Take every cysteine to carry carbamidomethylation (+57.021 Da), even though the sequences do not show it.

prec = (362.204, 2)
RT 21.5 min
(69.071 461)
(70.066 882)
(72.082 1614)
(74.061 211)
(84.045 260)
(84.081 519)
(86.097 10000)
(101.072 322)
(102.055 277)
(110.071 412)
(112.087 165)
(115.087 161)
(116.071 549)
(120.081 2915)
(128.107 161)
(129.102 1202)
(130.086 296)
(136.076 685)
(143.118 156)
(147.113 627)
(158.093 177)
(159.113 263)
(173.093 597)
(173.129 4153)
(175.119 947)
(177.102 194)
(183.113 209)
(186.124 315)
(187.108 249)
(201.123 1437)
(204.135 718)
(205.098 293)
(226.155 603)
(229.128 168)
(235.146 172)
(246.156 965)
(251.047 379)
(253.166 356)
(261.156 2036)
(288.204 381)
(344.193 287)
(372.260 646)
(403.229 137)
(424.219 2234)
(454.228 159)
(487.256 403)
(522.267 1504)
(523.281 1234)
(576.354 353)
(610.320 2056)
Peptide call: ISVYGGK
Reliability: 0.99
Elemental formula: C33H54N8O10
Explained intensity: 62%
Source protein: Glucosidase (FRAAL3656, Q0RJL3)
Location: 80-86
Organism: Frankia alni
Fragment matches:
- 86.097: immonium L/I
- 173.129: a2
- 424.219: y4
- 610.320: y6
- 261.156: y3
- 72.082: immonium V
- 201.123: b2
- 129.102: y1-H2O
- 204.135: y2
- 136.076: immonium Y
- 147.113: y1
- 84.081: immonium K-NH3
- 186.124: y2-H2O
- 130.086: y1-NH3
- 187.108: y2-NH3
- 183.113: b2-H2O

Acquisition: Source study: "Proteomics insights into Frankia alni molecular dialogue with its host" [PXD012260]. organism=Frankia alni ACN14a. Experimental condition: strain: ACN14a. The protein sample was treated with trypsin for digestion. Instrument of acquisition: Q Exactive.